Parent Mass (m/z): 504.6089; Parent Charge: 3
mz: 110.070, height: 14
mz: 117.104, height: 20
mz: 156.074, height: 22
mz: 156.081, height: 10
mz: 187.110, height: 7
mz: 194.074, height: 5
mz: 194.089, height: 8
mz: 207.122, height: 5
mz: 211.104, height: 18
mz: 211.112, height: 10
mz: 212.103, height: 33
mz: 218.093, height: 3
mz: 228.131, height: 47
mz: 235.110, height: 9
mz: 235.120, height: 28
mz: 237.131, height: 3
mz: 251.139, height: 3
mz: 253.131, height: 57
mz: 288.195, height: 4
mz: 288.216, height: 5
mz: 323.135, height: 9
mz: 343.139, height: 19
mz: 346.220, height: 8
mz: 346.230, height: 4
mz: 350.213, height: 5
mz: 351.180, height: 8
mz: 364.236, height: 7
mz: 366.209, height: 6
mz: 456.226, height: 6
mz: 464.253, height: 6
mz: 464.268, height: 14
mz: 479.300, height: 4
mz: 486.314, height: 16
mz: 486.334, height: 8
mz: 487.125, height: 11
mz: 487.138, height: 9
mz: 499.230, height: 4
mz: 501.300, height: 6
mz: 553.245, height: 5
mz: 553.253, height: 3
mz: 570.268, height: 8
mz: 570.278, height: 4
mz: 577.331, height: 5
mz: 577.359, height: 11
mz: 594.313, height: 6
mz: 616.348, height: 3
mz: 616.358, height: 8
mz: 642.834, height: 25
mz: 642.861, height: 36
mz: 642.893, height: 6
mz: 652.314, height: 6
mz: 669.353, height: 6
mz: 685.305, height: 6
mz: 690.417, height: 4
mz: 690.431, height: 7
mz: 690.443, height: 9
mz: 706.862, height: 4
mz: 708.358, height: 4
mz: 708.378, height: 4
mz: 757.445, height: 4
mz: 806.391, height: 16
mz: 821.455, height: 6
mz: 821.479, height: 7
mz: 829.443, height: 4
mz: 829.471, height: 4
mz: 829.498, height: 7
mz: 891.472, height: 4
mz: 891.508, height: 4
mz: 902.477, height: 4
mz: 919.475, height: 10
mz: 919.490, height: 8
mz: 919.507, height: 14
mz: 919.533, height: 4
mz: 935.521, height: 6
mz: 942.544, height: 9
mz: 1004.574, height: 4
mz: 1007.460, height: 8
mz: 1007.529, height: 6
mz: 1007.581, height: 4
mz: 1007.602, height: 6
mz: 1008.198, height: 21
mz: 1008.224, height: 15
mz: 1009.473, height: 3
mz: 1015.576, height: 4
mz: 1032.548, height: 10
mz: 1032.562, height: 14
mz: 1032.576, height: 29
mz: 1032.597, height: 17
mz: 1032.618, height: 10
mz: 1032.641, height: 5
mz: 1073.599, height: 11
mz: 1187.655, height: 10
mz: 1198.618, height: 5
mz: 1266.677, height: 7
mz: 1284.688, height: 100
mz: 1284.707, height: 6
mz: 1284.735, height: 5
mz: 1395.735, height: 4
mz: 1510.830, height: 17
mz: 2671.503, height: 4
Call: VQPNMLNVHLLPH 0.99
Mods: none
Formula: C68H110N20O17S
Calculated monoisotopic mass: 1510.8079 Da
Precursor mass error: -2.0 ppm
Explained intensity: 43%
Backbone bonds with an ion: 11 of 12
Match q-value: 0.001
Protein match: Lysosomal alpha-mannosidase (MAN2B1, O00754)
Species: Homo sapiens
Observed mass: 1510.805 Da
Residues the ladder does not order: N7-V8
Assigned peaks: 110.070 is imm. H; 156.074 is y1; 211.104 is b2-NH3; 228.131 is b2; 235.120 is y2-H2O; 253.131 is y2; 343.139 is PNM internal; 350.213 is VHL internal; 351.180 is NVH internal; 364.236 is HLL internal; 366.209 is y3; 456.226 is PNML internal; 464.268 is LNVH internal; 479.300 is y4; 553.245 is b5-NH3; 570.268 is b5; 594.313 is y10(2+); 616.358 is y5; 642.861 is y11(2+); 706.862 is y12(2+); 829.471 is y7; 942.544 is y8; 1073.599 is y9; 1187.655 is y10; 1284.688 is y11; 1395.735 is y12-NH3

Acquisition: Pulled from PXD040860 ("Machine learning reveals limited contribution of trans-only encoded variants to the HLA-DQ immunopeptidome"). Sampled organism(s): Homo sapiens. Sample details: run type: fraction series; strain: IHW09100; material: HLA-homozygous B lymphoblastoid cells; medium: RPMI with 15% fetal bovine serum and sodium pyruvate; extract: HLA-DQ-bound peptides (SPVL3 antibody affinity eluate); fraction: RP-HPLC fraction 22. These peptides were analyzed without prior protease digestion. MS/MS acquired on TripleTOF 5600.